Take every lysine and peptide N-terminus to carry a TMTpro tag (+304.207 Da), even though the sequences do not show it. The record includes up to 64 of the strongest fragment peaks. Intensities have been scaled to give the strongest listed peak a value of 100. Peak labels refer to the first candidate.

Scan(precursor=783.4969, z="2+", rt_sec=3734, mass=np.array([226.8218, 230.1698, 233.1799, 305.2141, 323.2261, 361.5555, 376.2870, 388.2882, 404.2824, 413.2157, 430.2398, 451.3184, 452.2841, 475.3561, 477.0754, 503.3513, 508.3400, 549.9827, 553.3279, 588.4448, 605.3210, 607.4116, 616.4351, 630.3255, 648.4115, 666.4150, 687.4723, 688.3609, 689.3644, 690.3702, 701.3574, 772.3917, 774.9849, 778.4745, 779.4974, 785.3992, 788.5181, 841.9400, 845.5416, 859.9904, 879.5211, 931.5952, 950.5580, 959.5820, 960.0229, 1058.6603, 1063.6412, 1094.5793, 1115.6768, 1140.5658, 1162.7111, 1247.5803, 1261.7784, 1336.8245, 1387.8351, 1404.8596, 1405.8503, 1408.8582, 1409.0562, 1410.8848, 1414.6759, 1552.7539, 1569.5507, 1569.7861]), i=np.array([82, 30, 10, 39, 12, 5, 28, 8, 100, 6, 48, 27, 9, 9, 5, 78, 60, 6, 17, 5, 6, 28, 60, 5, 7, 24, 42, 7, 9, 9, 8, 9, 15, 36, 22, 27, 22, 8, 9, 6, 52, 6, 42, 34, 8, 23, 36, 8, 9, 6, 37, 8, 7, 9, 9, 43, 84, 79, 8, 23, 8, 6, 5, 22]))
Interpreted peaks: y1 +K 451.3184; y2 +G 508.3400; y3 +V 607.4116; y5 +GN 778.4745; y6 +T 879.5211; y7 +A 950.5580; y8 +L 1063.6412; y9 +V 1162.7111; b1 +V 404.2824; b2 +V 503.3513; b3 +L 616.4351; b4 +A 687.4723; b5 +T 788.5181; b6 +G 845.5416; b7 +N 959.5820; b8 +V 1058.6603; b9 +G 1115.6768; a1 376.2870; a2 475.3561; a3 588.4448; a7 931.5952; precursor-NH3²⁺ 774.9849; whole tag 305.2141
Candidate: VVLATGNVGK (confidence 99%)
PTMs: only the fixed ones
Formula: C58[13C]14H126N14[15N]4O19
Calculated monoisotopic mass: 1564.9798 Da
Mass error: -0.3 ppm
Explained intensity: 53%
Cleavages seen: 9 of 9
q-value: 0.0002

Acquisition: The proteins had been digested by trypsin. Instrument for these spectra: Orbitrap Fusion Lumos.